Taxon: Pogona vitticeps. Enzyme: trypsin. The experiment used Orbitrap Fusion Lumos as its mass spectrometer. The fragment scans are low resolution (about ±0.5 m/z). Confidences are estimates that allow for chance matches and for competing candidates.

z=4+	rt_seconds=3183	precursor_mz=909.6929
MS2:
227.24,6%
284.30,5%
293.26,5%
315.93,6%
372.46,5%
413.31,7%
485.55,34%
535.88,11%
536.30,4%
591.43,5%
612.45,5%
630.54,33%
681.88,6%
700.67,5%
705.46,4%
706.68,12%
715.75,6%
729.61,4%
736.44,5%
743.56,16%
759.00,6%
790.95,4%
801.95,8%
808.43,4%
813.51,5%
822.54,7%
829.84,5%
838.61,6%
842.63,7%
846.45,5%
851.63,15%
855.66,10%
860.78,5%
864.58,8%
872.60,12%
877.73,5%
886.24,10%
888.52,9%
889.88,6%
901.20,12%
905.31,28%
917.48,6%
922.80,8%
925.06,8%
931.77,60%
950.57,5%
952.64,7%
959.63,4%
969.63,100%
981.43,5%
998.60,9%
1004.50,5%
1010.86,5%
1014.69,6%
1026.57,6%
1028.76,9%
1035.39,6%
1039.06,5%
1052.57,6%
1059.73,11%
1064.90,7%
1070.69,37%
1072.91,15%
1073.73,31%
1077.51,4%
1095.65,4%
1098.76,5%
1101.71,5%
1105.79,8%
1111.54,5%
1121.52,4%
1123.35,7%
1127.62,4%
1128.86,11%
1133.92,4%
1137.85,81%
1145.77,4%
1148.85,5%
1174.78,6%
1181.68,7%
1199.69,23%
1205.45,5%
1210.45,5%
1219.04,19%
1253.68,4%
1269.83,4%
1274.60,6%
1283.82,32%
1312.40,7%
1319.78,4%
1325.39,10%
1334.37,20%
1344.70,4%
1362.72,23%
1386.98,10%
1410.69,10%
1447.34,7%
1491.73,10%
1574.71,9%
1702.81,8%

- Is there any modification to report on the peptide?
  Yes, report carbamidomethylation on C17.

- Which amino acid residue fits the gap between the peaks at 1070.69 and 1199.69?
  The difference is 129.00, which corresponds to glutamate (E), residue mass 129.04.

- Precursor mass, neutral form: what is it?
  The expression (m/z − 1.00728) × 4 evaluates to 3634.742 Da.

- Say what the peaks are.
  - y6^2, 372.46
- y8^2, 485.55
- y9^2, 535.88
- y5-H2O, 612.45
- y5, 630.54
- b7, 736.44
- y6, 743.56
- b15^2, 801.95
- b8-H2O, 846.45
- b16^2, 851.63
- b8, 864.58
- y7, 872.60
- p-H2O^4, 905.31
- y23^3, 925.06
- b17^2, 931.77
- y8-NH3, 952.64
- y8, 969.63
- y9, 1070.69
- b19^2, 1072.91
- b11-H2O, 1127.62
- b20-H2O^2, 1128.86
- b20^2, 1137.85
- b11, 1145.77
- y10-H2O, 1181.68
- y10, 1199.69
- b21^2, 1219.04
- b22^2, 1283.82
- b23-H2O^2, 1325.39
- b23^2, 1334.37
- y11, 1362.72
- y23^2, 1386.98
- b25^2, 1447.34
- y12, 1491.73

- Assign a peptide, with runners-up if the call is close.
  * SMTSNSQKPLASRVDVC(+57.02)PWEYETPELPKTER | firm, 99%

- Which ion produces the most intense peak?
  m/z 969.63 is due to y8, that is, the last 8 residues (PELPKTER), charge 1+.